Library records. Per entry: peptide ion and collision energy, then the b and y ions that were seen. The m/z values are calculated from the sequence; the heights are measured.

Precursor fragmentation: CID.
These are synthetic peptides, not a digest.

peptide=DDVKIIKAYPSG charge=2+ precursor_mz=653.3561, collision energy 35
* 231.061 | 1 (b_2)
* 260.124 | 30 (y_3)
* 330.130 | 4 (b_3)
* 423.187 | 13 (y_4)
* 442.266 | 2 (b_8(2+))
* 458.225 | 7 (b_4)
* 488.795 | 31 (y_9(2+))
* 494.225 | 3 (y_5)
* 523.798 | 3 (b_9(2+))
* 538.329 | 100 (y_10(2+))
* 571.309 | 25 (b_5)
* 572.324 | 10 (b_10(2+))
* 595.843 | 17 (y_11(2+))
* 615.840 | 23 (b_11(2+))
* 622.320 | 28 (y_6)
* 684.393 | 13 (b_6)
* 735.404 | 52 (y_7)
* 812.488 | 5 (b_7)
* 848.488 | 59 (y_8)
* 883.525 | 12 (b_8)
* 976.583 | 13 (y_9)
* 1046.588 | 46 (b_9)

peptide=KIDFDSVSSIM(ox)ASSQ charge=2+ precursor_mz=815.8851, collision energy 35
* 234.108 | 2 (y_2)
* 321.140 | 5 (y_3)
* 357.213 | 4 (b_3)
* 392.178 | 6 (y_4)
* 403.208 | 1 (b_7(2+))
* 446.724 | 2 (b_8(2+))
* 490.240 | 2 (b_9(2+))
* 504.282 | 7 (b_4)
* 539.213 | 32 (y_5)
* 619.309 | 12 (b_5)
* 620.300 | 4 (b_11(2+))
* 652.297 | 17 (y_6)
* 655.818 | 2 (b_12(2+))
* 699.334 | 7 (b_13(2+))
* 706.341 | 11 (b_6)
* 739.329 | 18 (y_7)
* 742.851 | 100 (b_14(2+))
* 805.409 | 59 (b_7)
* 826.361 | 19 (y_8)
* 892.441 | 25 (b_8)
* 925.430 | 7 (y_9)
* 979.473 | 11 (b_9)
* 1012.462 | 12 (y_10)
* 1092.557 | 58 (b_10)
* 1127.489 | 5 (y_11)
* 1239.593 | 23 (b_11)
* 1274.557 | 3 (y_12)
* 1310.630 | 23 (b_12)
* 1389.584 | 6 (y_13)
* 1397.662 | 20 (b_13)
* 1484.694 | 19 (b_14)
* 1502.668 | 2 (y_14)

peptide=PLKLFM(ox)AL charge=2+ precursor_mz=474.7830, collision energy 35
* 203.139 | 14 (y_2)
* 211.144 | 23 (b_2)
* 226.665 | 3 (b_4(2+))
* 339.239 | 14 (b_3)
* 350.174 | 18 (y_3)
* 373.717 | 23 (b_6(2+))
* 409.236 | 100 (b_7(2+))
* 426.257 | 3 (y_7(2+))
* 452.323 | 60 (b_4)
* 497.243 | 12 (y_4)
* 599.392 | 18 (b_5)
* 610.327 | 13 (y_5)
* 738.422 | 78 (y_6)
* 746.427 | 30 (b_6)
* 817.464 | 18 (b_7)
* 851.506 | 20 (y_7)

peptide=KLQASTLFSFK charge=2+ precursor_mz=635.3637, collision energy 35
* 242.186 | 14 (b_2)
* 294.181 | 11 (y_2)
* 370.245 | 7 (b_3)
* 381.213 | 23 (y_3)
* 441.282 | 9 (b_4)
* 488.777 | 3 (b_9(2+))
* 514.774 | 2 (y_9(2+))
* 528.314 | 27 (b_5)
* 562.311 | 1 (b_10(2+))
* 571.316 | 6 (y_10(2+))
* 641.366 | 6 (y_5)
* 742.446 | 29 (b_7)
* 829.445 | 45 (y_7)
* 889.514 | 20 (b_8)
* 900.483 | 79 (y_8)
* 976.546 | 18 (b_9)
* 1028.541 | 100 (y_9)
* 1123.615 | 21 (b_10)
* 1141.625 | 90 (y_10)

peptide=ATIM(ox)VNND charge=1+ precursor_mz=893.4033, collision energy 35
* 362.131 | 9 (y_3)
* 433.212 | 51 (b_4)
* 461.199 | 18 (y_4)
* 532.280 | 100 (b_5)
* 608.234 | 73 (y_5)
* 646.323 | 49 (b_6)
* 721.319 | 45 (y_6)
* 760.366 | 91 (b_7)

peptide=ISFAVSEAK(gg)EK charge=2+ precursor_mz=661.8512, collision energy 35
* 276.155 | 3 (y_2)
* 348.192 | 4 (b_3)
* 359.690 | 1 (y_5(2+))
* 419.229 | 11 (b_4)
* 452.740 | 2 (y_7(2+))
* 488.259 | 7 (y_8(2+))
* 518.293 | 29 (y_3)
* 561.793 | 33 (y_9(2+))
* 589.330 | 23 (y_4)
* 605.329 | 20 (b_6)
* 718.373 | 19 (y_5)
* 734.372 | 3 (b_7)
* 805.405 | 100 (y_6)
* 904.473 | 36 (y_7)
* 975.511 | 17 (y_8)
* 1047.547 | 6 (b_9)
* 1122.579 | 6 (y_9)
* 1176.589 | 6 (b_10)
* 1209.611 | 1 (y_10)

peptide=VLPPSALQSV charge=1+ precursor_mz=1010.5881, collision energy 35
* 565.334 | 1 (b_6)
* 678.419 | 4 (b_7)
* 798.436 | 100 (y_8)
* 806.477 | 7 (b_8)
* 893.509 | 5 (b_9)

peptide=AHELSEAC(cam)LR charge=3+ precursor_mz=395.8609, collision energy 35
* 175.119 | 9 (y_1)
* 209.103 | 2 (b_2)
* 224.620 | 17 (y_3(2+))
* 226.119 | 1 (b_4(2+))
* 260.139 | 56 (y_4(2+))
* 269.635 | 16 (b_5(2+))
* 288.203 | 34 (y_2)
* 324.660 | 10 (y_5(2+))
* 334.156 | 37 (b_6(2+))
* 338.146 | 5 (b_3)
* 368.176 | 7 (y_6(2+))
* 369.674 | 54 (b_7(2+))
* 448.234 | 100 (y_3)
* 449.690 | 44 (b_8(2+))
* 451.230 | 22 (b_4)
* 489.240 | 1 (y_8(2+))
* 506.232 | 9 (b_9(2+))
* 519.271 | 75 (y_4)
* 538.262 | 21 (b_5)
* 648.313 | 8 (y_5)
* 667.305 | 27 (b_6)
* 738.342 | 6 (b_7)

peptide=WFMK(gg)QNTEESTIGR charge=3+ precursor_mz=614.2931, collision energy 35
* 232.140 | 16 (y_2)
* 267.156 | 2 (y_5(2+))
* 331.677 | 1 (y_6(2+))
* 334.155 | 36 (b_2)
* 345.224 | 23 (y_3)
* 354.170 | 3 (b_4(2+))
* 396.198 | 5 (y_7(2+))
* 418.200 | 2 (b_5(2+))
* 446.272 | 34 (y_4)
* 446.722 | 11 (y_8(2+))
* 465.195 | 15 (b_3)
* 475.221 | 7 (b_6(2+))
* 503.744 | 12 (y_9(2+))
* 525.745 | 30 (b_7(2+))
* 533.304 | 69 (y_5)
* 567.773 | 17 (y_10(2+))
* 590.266 | 55 (b_8(2+))
* 654.788 | 18 (b_9(2+))
* 662.347 | 84 (y_6)
* 688.842 | 53 (y_11(2+))
* 698.304 | 13 (b_10(2+))
* 707.333 | 17 (b_4)
* 748.827 | 7 (b_11(2+))
* 754.362 | 100 (y_12(2+))
* 791.389 | 50 (y_7)
* 805.369 | 8 (b_12(2+))
* 827.896 | 17 (y_13(2+))
* 833.880 | 3 (b_13(2+))
* 835.392 | 13 (b_5)
* 892.437 | 10 (y_8)
* 949.435 | 6 (b_6)
* 1006.480 | 3 (y_9)
* 1050.483 | 3 (b_7)
* 1134.539 | 2 (y_10)
* 1179.525 | 1 (b_8)

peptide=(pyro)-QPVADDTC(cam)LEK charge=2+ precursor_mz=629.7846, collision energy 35
* 209.092 | 3 (b_2)
* 276.155 | 25 (y_2)
* 308.160 | 13 (b_3)
* 379.198 | 35 (b_4)
* 383.176 | 3 (y_6(2+))
* 389.239 | 17 (y_3)
* 476.208 | 8 (y_8(2+))
* 494.225 | 65 (b_5)
* 525.742 | 71 (y_9(2+))
* 549.270 | 28 (y_4)
* 574.269 | 2 (y_10(2+))
* 609.251 | 29 (b_6)
* 650.318 | 37 (y_5)
* 710.299 | 28 (b_7)
* 765.345 | 100 (y_6)
* 870.330 | 12 (b_8)
* 880.372 | 93 (y_7)
* 951.409 | 89 (y_8)
* 983.414 | 38 (b_9)
* 1050.477 | 4 (y_9)
* 1112.456 | 97 (b_10)

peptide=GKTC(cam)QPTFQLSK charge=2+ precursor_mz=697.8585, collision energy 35
* 234.145 | 7 (y_2)
* 287.171 | 3 (b_3)
* 347.229 | 7 (y_3)
* 447.202 | 4 (b_4)
* 474.761 | 4 (y_8(2+))
* 475.287 | 7 (y_4)
* 524.748 | 2 (b_9(2+))
* 554.776 | 2 (y_9(2+))
* 575.261 | 11 (b_5)
* 581.290 | 1 (b_10(2+))
* 605.300 | 7 (y_10(2+))
* 622.356 | 8 (y_5)
* 624.806 | 3 (b_11(2+))
* 669.348 | 9 (y_11(2+))
* 672.313 | 6 (b_6)
* 723.404 | 4 (y_6)
* 773.361 | 3 (b_7)
* 820.456 | 100 (y_7)
* 920.429 | 8 (b_8)
* 948.515 | 11 (y_8)
* 1048.488 | 10 (b_9)
* 1108.546 | 24 (y_9)
* 1161.572 | 15 (b_10)
* 1209.593 | 34 (y_10)
* 1248.604 | 9 (b_11)

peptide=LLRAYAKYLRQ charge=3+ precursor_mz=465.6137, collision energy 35
* 147.076 | 9 (y_1)
* 227.175 | 4 (b_2)
* 290.166 | 15 (y_4(2+))
* 303.178 | 14 (y_2)
* 309.192 | 1 (b_5(2+))
* 344.711 | 2 (b_6(2+))
* 354.214 | 11 (y_5(2+))
* 383.277 | 4 (b_3)
* 389.732 | 5 (y_6(2+))
* 408.758 | 13 (b_7(2+))
* 416.262 | 52 (y_3)
* 454.314 | 48 (b_4)
* 490.290 | 28 (b_8(2+))
* 506.782 | 4 (y_8(2+))
* 546.832 | 5 (b_9(2+))
* 579.325 | 100 (y_4)
* 584.833 | 14 (y_9(2+))
* 617.377 | 19 (b_5)
* 624.882 | 63 (b_10(2+))
* 641.375 | 17 (y_10(2+))
* 688.414 | 69 (b_6)
* 707.420 | 9 (y_5)
* 778.457 | 2 (y_6)
* 816.509 | 19 (b_7)